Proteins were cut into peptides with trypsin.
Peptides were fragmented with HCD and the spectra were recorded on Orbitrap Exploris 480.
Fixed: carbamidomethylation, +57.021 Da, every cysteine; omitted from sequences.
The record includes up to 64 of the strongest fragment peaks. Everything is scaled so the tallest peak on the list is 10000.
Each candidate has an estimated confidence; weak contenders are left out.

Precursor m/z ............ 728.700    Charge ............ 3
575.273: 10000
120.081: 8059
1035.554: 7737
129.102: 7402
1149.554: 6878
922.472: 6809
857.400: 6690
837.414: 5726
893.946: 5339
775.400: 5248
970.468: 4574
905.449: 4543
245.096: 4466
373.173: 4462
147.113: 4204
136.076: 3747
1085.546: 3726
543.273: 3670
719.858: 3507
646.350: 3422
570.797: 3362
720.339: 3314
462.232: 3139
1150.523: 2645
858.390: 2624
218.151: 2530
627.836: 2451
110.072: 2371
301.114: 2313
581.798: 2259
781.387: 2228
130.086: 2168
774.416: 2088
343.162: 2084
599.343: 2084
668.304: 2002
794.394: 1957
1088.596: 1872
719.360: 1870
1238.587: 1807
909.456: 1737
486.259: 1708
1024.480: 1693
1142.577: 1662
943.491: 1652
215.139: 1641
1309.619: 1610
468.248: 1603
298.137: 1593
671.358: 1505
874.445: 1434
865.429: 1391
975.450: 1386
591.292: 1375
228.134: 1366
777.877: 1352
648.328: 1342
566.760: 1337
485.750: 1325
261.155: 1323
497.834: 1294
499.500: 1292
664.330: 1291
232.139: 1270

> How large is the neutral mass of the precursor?
2183.078 Da; that is (m/z − 1.00728) times 3.

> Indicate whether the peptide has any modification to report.
Yes. Mods: oxidation on M10.

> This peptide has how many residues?
Residue count: 18.

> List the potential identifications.
KIEFEQFLPM[Oxidation]MQAISNNK
Estimated confidence: 95%
Next best: KIEFEQFLPMM[Oxidation]QAISNNK (5%)
Same sequence; the site is what is uncertain.

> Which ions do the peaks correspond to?
y10^2: 575.273
immonium F: 120.081
b8: 1035.554
y1-H2O: 129.102
y10: 1149.554
b7: 922.472
b6: 775.400
y8: 905.449
y1: 147.113
y10-CH4SO: 1085.546
y10-CH4SO^2: 543.273
y6: 646.350
y4: 462.232
y1-NH3: 130.086
y7: 774.416
y10-NH3^2: 566.760
y2: 261.155

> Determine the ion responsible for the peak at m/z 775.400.
Ion b6 is the peak at m/z 775.400: the first 6 residues (KIEFEQ), charge 1+.

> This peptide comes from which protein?
Myosin light chain 1/3, skeletal muscle isoform (Myl1, P05977), residues 101 to 118.